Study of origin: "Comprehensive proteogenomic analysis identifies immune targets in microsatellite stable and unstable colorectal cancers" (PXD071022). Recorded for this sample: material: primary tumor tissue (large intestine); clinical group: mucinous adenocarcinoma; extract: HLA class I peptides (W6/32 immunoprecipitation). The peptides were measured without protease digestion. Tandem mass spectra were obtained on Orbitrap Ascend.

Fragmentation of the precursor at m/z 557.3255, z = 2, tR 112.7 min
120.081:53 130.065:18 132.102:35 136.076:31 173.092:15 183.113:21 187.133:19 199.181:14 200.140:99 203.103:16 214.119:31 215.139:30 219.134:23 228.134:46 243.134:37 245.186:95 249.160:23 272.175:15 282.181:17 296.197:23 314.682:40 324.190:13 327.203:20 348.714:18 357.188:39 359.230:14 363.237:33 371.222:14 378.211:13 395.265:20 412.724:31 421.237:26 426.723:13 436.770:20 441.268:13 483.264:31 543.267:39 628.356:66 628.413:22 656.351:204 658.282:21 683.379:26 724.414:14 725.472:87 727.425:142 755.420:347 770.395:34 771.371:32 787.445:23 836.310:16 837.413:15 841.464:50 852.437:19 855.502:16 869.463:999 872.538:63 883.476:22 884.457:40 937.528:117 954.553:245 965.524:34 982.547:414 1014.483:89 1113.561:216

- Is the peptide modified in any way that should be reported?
  Modifications to report: none.

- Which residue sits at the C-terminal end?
  L/I, leucine or isoleucine.

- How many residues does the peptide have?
  Number of residues: 9.

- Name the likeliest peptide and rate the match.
  AERWIVNLI
Certainty: very strong, 99%
Next best: none in contention

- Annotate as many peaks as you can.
  y1	132.102
a2	173.092
int NL-CO	200.140
int VN	214.119
int NL	228.134
y2	245.186
int IVN	327.203
b3	357.188
y3	359.230
b6^2	378.211
b7-NH3^2	426.723
y4-NH3	441.268
b8-NH3^2	483.264
b4	543.267
a5	628.356
b5	656.351
a6	727.425
b6	755.420
a7	841.464
b7-NH3	852.437
b7	869.463
a8	954.553
b8-NH3	965.524
b8	982.547

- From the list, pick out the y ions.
  y1, y2 and y3.